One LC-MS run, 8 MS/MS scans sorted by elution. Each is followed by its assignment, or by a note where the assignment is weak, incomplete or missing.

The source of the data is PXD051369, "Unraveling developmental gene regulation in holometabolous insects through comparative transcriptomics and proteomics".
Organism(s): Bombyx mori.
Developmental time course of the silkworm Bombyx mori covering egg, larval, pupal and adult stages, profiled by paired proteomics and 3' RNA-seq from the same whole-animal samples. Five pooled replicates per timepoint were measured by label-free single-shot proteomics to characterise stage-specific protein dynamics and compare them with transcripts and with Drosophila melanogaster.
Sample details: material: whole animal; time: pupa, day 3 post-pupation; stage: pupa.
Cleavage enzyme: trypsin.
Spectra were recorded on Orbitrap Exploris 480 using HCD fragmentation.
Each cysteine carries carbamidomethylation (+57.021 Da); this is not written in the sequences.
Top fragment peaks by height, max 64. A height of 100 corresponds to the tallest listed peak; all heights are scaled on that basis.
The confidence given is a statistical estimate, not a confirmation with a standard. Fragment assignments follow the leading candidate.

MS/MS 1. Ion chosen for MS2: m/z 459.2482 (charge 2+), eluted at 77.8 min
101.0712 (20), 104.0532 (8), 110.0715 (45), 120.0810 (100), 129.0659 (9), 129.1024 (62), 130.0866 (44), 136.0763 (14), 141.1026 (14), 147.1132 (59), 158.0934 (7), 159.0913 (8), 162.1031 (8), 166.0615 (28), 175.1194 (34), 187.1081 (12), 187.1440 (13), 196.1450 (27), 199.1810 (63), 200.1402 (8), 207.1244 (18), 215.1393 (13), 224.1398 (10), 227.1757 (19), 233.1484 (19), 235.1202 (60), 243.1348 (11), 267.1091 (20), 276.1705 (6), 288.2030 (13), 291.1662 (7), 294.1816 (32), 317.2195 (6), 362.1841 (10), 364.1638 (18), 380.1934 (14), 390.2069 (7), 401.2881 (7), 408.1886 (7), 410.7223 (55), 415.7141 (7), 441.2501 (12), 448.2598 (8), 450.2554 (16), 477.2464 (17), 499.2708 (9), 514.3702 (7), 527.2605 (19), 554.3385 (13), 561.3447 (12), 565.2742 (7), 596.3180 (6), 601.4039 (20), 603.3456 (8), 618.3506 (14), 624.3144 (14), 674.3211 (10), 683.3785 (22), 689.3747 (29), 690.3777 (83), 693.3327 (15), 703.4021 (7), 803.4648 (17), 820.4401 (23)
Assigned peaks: {"147.1132": "y1", "294.1816": "y2", "441.2501": "y3", "554.3385": "y4", "683.3785": "y5", "820.4401": "y6", "410.7223": "y6²⁺", "235.1202": "b2", "364.1638": "b3", "477.2464": "b4", "624.3144": "b5", "129.1024": "y1-H2O", "130.0866": "y1-NH3", "276.1705": "y2-H2O", "207.1244": "a2", "596.3180": "a5", "362.1841": "int(HEL-H2O)", "380.1934": "int(HEL)", "527.2605": "int(HELF)", "110.0715": "H immonium", "120.0810": "F immonium"}
Sequences that fit:
* PHELFFK 99%
Mass error: +1.3 ppm
Termini: one end was not made by the enzyme

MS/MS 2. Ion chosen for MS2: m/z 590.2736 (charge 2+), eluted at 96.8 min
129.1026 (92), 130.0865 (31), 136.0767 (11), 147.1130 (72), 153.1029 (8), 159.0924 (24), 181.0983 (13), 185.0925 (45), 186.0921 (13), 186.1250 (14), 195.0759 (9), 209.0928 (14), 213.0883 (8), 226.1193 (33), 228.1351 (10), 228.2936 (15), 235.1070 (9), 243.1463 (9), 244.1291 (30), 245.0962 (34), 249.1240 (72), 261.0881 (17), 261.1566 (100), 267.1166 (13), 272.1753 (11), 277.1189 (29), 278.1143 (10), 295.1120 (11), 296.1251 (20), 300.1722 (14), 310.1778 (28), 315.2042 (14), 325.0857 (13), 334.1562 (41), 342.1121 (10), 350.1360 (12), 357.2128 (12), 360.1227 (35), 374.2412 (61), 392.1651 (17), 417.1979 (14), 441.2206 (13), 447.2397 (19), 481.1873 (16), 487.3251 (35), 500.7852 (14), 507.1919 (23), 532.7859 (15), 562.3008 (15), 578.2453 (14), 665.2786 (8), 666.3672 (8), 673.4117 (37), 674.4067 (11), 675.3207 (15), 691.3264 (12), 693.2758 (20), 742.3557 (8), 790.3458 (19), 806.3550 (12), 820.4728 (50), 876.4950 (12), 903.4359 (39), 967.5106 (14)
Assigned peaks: {"147.1130": "y1", "310.1778": "y2", "441.2206": "y3", "675.3207": "y5", "790.3458": "y6", "903.4359": "y7", "277.1189": "b2", "129.1026": "y1-H2O", "130.0865": "y1-NH3", "249.1240": "a2", "350.1360": "int(DSF)", "136.0767": "Y immonium"}
Sequences that fit:
* FELDSFMYK 99%
Mass error: +0.7 ppm
Termini: one end was not made by the enzyme

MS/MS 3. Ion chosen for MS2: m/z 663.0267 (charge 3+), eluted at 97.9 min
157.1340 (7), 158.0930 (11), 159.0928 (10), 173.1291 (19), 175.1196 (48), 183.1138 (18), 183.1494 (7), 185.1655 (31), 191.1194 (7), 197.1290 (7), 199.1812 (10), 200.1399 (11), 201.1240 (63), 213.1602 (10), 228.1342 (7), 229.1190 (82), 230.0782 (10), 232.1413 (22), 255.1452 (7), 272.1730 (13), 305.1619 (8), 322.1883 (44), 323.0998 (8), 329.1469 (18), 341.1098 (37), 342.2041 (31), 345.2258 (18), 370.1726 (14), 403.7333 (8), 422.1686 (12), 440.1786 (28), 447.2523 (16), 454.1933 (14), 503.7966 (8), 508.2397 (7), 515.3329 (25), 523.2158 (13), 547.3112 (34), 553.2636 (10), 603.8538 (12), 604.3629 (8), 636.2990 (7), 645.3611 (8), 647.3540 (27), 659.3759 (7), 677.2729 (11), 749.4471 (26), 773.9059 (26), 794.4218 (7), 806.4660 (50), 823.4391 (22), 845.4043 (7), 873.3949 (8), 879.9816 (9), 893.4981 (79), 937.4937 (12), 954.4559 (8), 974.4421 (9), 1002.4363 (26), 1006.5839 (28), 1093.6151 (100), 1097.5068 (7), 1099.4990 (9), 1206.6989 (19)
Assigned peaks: {"175.1196": "y1", "232.1413": "y2", "345.2258": "y3", "515.3329": "y5", "749.4471": "y7", "806.4660": "y8", "403.7333": "y8²⁺", "893.4981": "y9", "447.2523": "y9²⁺", "1006.5839": "y10", "503.7966": "y10²⁺", "1093.6151": "y11", "547.3112": "y11²⁺", "1206.6989": "y12", "603.8538": "y12²⁺", "773.9059": "y15²⁺", "823.4391": "y16²⁺", "879.9816": "y17²⁺", "937.4937": "y18²⁺", "229.1190": "b2", "342.2041": "b3", "158.0930": "y1-NH3", "659.3759": "y13-NH3²⁺", "201.1240": "a2", "185.1655": "int(LV-CO)", "213.1602": "int(LV)", "341.1098": "int(D[Dehydrated]DQ)", "440.1786": "int(VD[Dehydrated]DQ)", "454.1933": "int(D[Dehydrated]DQI)"}
Sequences that fit:
* IDLVD[Dehydrated]DQISLSGPHGIIGR 45%
* IDLVDD[Dehydrated]QISLSGPHGIIGR 45%

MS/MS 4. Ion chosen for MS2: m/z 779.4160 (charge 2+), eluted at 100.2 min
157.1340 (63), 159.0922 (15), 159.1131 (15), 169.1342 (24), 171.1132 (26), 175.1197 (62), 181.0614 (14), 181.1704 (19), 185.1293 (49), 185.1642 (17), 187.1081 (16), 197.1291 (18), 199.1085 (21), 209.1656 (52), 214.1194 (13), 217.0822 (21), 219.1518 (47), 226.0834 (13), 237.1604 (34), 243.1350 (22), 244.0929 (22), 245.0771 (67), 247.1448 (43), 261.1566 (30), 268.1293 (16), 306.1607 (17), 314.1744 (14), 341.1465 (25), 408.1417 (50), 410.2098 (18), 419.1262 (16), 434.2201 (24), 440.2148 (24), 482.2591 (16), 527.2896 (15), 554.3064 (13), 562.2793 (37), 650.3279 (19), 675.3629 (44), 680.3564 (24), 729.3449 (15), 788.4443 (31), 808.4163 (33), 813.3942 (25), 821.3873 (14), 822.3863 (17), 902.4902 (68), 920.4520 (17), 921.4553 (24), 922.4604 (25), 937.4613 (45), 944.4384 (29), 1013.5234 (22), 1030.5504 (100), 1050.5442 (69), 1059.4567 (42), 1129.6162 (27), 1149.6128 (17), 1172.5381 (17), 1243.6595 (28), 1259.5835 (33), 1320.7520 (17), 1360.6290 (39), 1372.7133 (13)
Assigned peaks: {"175.1197": "y1", "306.1607": "y2", "434.2201": "y3", "562.2793": "y4", "675.3629": "y5", "788.4443": "y6", "902.4902": "y7", "1030.5504": "y8", "1129.6162": "y9", "1243.6595": "y10", "1372.7133": "y11", "185.1293": "b2", "314.1744": "b3", "527.2896": "b5", "1013.5234": "y8-NH3", "410.2098": "b4-H2O", "157.1340": "a2"}
Sequences that fit:
* ALENVQNLLQQMR picked at isotope +1 99%

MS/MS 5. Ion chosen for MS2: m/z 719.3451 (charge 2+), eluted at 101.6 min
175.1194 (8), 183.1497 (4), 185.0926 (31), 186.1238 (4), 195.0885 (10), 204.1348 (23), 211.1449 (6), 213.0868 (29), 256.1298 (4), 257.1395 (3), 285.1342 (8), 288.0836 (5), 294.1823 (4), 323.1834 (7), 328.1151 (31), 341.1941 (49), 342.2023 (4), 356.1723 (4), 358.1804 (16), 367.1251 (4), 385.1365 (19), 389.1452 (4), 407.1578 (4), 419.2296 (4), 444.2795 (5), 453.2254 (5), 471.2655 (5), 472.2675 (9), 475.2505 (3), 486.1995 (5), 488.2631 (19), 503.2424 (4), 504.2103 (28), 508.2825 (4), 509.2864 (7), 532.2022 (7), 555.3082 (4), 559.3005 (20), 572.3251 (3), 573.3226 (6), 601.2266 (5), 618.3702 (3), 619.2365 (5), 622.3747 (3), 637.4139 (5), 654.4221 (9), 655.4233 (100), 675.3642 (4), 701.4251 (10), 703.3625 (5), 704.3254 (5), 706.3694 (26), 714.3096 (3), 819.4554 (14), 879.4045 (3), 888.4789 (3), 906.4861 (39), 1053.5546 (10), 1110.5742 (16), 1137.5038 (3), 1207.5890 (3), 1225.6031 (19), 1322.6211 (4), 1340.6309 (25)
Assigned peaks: {"204.1348": "y2", "341.1941": "y3", "488.2631": "y4", "559.3005": "y5", "706.3694": "y6", "819.4554": "y7", "906.4861": "y8", "1053.5546": "y9", "1110.5742": "y10", "1225.6031": "y11", "1340.6309": "y12", "213.0868": "b2", "328.1151": "b3", "385.1365": "b4", "532.2022": "b5", "619.2365": "b6", "186.1238": "y2-H2O", "323.1834": "y3-H2O", "888.4789": "y8-H2O", "1207.5890": "y11-H2O", "1322.6211": "y12-H2O", "367.1251": "b4-H2O", "601.2266": "b6-H2O", "714.3096": "b7-H2O", "185.0926": "a2", "504.2103": "a5", "195.0885": "int(HG)", "257.1395": "int(FH-CO)", "285.1342": "int(FH)", "288.0836": "int(DDG)", "356.1723": "int(AFH)", "407.1578": "int(DGFS)", "419.2296": "int(SLFA)", "503.2424": "int(FAFH)"}
Sequences that fit:
* PDDGFSLFAFHGK 99%
Mass error: +2.2 ppm
Termini: one end was not made by the enzyme

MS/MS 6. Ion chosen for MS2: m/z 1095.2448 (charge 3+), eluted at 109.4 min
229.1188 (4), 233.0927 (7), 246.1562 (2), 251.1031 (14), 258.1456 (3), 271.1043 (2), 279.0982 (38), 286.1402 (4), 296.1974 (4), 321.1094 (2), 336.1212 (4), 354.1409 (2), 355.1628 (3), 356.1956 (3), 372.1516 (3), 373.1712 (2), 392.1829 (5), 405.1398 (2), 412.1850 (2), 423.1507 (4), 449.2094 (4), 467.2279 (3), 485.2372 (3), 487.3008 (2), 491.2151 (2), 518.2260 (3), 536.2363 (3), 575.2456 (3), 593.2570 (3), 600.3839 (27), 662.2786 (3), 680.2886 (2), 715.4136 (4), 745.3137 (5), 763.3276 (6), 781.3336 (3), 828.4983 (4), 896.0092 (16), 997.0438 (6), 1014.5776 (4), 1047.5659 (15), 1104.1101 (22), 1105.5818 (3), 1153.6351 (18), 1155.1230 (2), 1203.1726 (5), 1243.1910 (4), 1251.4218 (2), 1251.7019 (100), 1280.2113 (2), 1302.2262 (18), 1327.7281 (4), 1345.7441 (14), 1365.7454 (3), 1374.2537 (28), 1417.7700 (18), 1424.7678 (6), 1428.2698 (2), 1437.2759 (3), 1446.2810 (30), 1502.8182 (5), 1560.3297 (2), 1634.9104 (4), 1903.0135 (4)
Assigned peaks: {"246.1562": "y2", "487.3008": "y4", "600.3839": "y5", "715.4136": "y6", "828.4983": "y7", "1014.5776": "y8", "1327.7281": "y11", "1424.7678": "y12", "1634.9104": "y14", "896.0092": "y15²⁺", "997.0438": "y17²⁺", "1047.5659": "y18²⁺", "1104.1101": "y19²⁺", "1153.6351": "y20²⁺", "1203.1726": "y21²⁺", "1251.7019": "y22²⁺", "1302.2262": "y23²⁺", "1345.7441": "y24²⁺", "1374.2537": "y25²⁺", "1417.7700": "y26²⁺", "1446.2810": "y27²⁺", "1502.8182": "y28²⁺", "1560.3297": "y29²⁺", "279.0982": "b2", "392.1829": "b3", "449.2094": "b4", "536.2363": "b5", "593.2570": "b6", "680.2886": "b7", "781.3336": "b8", "1243.1910": "y22-NH3²⁺", "1365.7454": "y25-NH3²⁺", "1437.2759": "y27-H2O²⁺", "518.2260": "b5-H2O", "575.2456": "b6-H2O", "662.2786": "b7-H2O", "763.3276": "b8-H2O", "251.1031": "a2", "229.1188": "int(DL)", "258.1456": "int(LGS)", "286.1402": "int(DLG)", "296.1974": "int(PVV)", "373.1712": "int(DLGS)"}
Sequences that fit:
* YDLGSGSTPVVLTSDRPLPANQWIDIQIAR picked at isotope +1 99%

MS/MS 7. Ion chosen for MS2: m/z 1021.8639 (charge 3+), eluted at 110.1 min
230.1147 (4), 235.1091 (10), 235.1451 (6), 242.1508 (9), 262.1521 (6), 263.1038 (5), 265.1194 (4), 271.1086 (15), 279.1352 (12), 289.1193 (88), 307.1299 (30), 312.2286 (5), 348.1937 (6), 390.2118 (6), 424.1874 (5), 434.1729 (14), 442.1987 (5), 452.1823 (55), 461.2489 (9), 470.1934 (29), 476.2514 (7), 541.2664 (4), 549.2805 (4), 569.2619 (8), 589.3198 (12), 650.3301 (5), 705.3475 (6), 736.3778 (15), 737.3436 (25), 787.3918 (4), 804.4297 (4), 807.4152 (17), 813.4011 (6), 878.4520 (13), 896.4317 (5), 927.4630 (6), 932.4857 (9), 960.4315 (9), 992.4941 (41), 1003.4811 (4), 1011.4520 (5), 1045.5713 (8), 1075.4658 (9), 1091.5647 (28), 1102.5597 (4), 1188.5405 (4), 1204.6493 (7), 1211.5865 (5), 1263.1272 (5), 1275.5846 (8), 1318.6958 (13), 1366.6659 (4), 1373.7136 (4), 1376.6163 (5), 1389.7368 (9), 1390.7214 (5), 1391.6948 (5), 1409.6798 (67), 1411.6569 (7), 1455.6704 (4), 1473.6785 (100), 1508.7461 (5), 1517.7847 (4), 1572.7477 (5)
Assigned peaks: {"262.1521": "y2", "390.2118": "y3", "461.2489": "y4", "736.3778": "y6", "807.4152": "y7", "878.4520": "y8", "992.4941": "y9", "1091.5647": "y10", "1204.6493": "y11", "1318.6958": "y12", "1389.7368": "y13", "1517.7847": "y14", "235.1091": "b2", "348.1937": "b3", "476.2514": "b4", "804.4297": "b7", "932.4857": "b8", "1045.5713": "b9", "1373.7136": "b13"}
Sequences that fit:
* AYLQLSQQIGGDVATQANLVNAAFQAQSR picked at isotope +1 99%

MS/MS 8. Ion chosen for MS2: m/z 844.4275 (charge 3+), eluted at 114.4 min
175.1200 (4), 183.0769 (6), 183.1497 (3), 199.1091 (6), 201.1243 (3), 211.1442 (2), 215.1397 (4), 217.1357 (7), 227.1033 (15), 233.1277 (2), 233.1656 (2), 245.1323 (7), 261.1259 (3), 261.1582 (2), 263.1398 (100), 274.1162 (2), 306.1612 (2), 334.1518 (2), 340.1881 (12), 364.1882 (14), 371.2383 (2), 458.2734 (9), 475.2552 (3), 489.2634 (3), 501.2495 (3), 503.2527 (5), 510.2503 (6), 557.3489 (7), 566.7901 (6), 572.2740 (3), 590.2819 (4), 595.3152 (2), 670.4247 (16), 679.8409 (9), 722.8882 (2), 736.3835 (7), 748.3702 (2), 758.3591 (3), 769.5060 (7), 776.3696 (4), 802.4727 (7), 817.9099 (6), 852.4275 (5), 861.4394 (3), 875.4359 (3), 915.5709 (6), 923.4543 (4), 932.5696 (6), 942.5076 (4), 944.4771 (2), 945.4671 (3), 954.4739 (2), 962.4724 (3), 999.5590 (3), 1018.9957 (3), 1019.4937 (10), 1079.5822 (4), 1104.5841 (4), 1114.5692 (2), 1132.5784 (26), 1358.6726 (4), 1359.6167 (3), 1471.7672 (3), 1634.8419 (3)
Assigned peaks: {"263.1398": "y2", "364.1882": "y3", "776.3696": "b8", "875.4359": "b9", "962.4724": "b10", "1019.4937": "b11", "510.2503": "b11²⁺", "1132.5784": "b12", "566.7901": "b12²⁺", "1358.6726": "b14", "679.8409": "b14²⁺", "1471.7672": "b15", "736.3835": "b15²⁺", "817.9099": "b16²⁺", "861.4394": "b17²⁺", "954.4739": "b18²⁺", "758.3591": "b8-H2O", "501.2495": "b11-H2O²⁺", "1114.5692": "b12-H2O", "852.4275": "b17-H2O²⁺", "945.4671": "b18-H2O²⁺", "1018.9957": "b19-H2O²⁺", "1104.5841": "a12", "183.1497": "int(LP-CO)", "199.1091": "int(TP)", "211.1442": "int(LP)", "215.1397": "int(IT)", "227.1033": "int(PE)", "233.1656": "int(FI-CO)", "261.1582": "int(FI)", "340.1881": "int(LPE)", "503.2527": "int(PEIY)", "590.2819": "int(PEIYS)"}
Sequences that fit:
* KAVGHD[Dehydrated]GEVSGLPEIYSWFITPF 60%
* KAVGHDGE[Dehydrated]VSGLPEIYSWFITPF 25%